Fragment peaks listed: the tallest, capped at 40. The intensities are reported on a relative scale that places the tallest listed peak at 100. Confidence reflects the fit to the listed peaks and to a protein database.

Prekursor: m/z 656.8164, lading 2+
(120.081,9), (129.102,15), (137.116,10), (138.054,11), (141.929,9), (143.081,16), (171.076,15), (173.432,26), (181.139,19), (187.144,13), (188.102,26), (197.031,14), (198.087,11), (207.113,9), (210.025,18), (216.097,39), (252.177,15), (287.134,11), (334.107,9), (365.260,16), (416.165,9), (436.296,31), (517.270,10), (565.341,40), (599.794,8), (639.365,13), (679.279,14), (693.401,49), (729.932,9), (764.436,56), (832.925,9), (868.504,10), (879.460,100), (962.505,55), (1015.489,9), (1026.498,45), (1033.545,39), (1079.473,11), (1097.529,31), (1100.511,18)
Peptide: NTAM[+15.9949]DAQEALAR[+6.0201]
Chance of being right: 99%
Competing matches: n/a
Mods: oxidation on M4 and a heavy SILAC label on R12
Chemical formula: C45[13C]6H87N17O21S
Theoretical neutral mass: 1311.6184 Da
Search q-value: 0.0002
Source protein: Arginine/serine-rich coiled-coil protein 2 (RSRC2, Q7L4I2)
Residues: 230-241
Protein's organism: Homo sapiens
Measured neutral mass: 1311.618 Da
Residues whose order the peaks leave open: none
Peak labels: 181.139 [y(1)+], 188.102 [a(2)+], 198.087 [b(2)-H2O+], 216.097 [b(2)+], 252.177 [y(2)+], 287.134 [b(3)+], 334.107 [internal AM[+15.9949]D], 365.260 [y(3)+], 416.165 [b(4)-H2O+], 436.296 [y(4)+], 565.341 [y(5)+], 599.794 [y(11)++], 693.401 [y(6)+], 764.436 [y(7)+], 879.460 [y(8)+], 962.505 [y(9)-CH4SO+], 1026.498 [y(9)+], 1097.529 [y(10)+]

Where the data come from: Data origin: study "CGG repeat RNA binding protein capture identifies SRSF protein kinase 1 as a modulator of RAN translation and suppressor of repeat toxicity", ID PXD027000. The sample derives from Homo sapiens. Experimental condition: strain: HEK293T; material: cells; extract: FLAG pull-down of PP7-tagged RNA. Cleaved with trypsin. Tandem mass spectra were obtained on Orbitrap Fusion by means of HCD fragmentation.